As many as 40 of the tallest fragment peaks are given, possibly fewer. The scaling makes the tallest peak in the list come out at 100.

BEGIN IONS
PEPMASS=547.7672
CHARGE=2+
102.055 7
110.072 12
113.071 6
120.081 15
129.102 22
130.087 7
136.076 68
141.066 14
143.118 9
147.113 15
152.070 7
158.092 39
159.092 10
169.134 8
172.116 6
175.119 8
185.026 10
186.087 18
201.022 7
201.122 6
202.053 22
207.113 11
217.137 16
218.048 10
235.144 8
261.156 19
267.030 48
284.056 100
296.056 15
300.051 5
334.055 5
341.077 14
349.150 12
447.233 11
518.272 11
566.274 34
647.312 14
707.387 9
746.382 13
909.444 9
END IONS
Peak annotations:
ion	m/z
y1	147.113
y2	261.156
y3	447.233
y4	518.272
y5	647.312
y6	746.382
y7	909.444
b2	186.087
b3	349.150
y1-H2O	129.102
y1-NH3	130.087
a2	158.092
imm. E	102.055
imm. Y	136.076
imm. W	159.092
What it could be:
1) NAYVEAWNK [almost certain, 99%]
Modifications: none; Formula: C50H71N13O15; Intensity explained: 40%; Bonds covered: 7 of 8; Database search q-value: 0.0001; Source protein: Nebulin isoform X1 (neb, A0AC58GGB3); Protein positions: 3421-3429; Species: Danio rerio

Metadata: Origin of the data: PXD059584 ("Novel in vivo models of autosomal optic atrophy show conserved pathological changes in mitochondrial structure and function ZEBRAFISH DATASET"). The sample material stems from Danio rerio. The sample was digested using trypsin. Acquisition instrument: Q Exactive. The software merged each recognised isotope cluster into one peak at charge 1.